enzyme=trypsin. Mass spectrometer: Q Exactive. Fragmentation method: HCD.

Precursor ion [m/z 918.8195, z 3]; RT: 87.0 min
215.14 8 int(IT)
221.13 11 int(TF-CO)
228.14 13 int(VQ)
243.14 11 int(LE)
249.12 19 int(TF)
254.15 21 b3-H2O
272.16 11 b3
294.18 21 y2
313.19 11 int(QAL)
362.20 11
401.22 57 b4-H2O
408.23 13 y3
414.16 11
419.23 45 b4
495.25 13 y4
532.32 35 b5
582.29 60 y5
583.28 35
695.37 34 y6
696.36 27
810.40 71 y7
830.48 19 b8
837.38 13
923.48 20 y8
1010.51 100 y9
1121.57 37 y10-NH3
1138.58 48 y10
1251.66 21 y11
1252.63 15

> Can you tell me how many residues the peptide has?
The peptide is 25 residues long.

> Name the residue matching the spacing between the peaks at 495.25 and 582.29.
A gap of 87.04 fits serine (S), residue mass 87.03.

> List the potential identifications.
GITFIVQALEENSTLQSIDLSSNFK [firm, 99%]